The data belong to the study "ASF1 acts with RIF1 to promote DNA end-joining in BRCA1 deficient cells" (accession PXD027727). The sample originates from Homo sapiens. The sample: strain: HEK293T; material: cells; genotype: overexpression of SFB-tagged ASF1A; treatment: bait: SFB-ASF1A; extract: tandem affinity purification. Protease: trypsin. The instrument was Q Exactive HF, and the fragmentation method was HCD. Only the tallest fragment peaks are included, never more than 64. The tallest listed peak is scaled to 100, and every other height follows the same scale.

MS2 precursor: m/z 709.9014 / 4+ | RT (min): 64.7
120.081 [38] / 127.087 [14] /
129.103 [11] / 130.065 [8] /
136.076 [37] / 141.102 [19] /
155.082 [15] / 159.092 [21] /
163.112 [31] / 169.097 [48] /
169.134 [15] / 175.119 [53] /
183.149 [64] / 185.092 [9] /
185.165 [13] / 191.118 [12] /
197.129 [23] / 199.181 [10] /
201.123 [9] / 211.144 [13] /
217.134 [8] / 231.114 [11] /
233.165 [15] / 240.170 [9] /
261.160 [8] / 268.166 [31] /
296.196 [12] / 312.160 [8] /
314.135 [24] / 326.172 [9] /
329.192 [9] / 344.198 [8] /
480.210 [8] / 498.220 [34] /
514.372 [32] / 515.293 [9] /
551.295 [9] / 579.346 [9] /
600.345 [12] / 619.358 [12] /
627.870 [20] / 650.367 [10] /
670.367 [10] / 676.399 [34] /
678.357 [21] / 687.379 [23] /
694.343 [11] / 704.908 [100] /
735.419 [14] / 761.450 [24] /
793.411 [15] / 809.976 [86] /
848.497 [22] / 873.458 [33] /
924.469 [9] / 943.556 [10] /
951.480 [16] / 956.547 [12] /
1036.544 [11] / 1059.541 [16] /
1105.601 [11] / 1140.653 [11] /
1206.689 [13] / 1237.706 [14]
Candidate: ASPSPTDPVVPAVPIGPPPAGFRDILLR - very likely
Modified residues: none
Molecular formula: C131H210N34O36
Protein match: Pyruvate carboxylase, mitochondrial (PC, P11498)
Position in protein: 520-547
Organism: Homo sapiens
Observed mass: 2835.576 Da
Order not shown by the fragments: A1-V10, P11-V13, P19-D24
Ion assignments: 704.908 [y13²⁺], 809.976 [y15²⁺], 175.119 [y1], 120.081 [imm F], 498.220 [int(PSPTD)], 676.399 [y12²⁺], 514.372 [y4], 268.166 [int(VPA)], 314.135 [int(PTD)], 761.450 [y14²⁺], 627.870 [y11²⁺], 951.480 [b10], 1237.706 [y11-NH3], 296.196 [int(PVV)], 619.358 [y11-NH3²⁺], 1140.653 [y10-NH3], 943.556 [y18²⁺], 579.346 [y10²⁺]
Probable co-eluting peptide: DLEKPFLLPVEAVYSVPGR/3 at m/z 710.40, with 329.192 [y3], 515.293 [y5], 678.357 [y6], 956.547 [b8]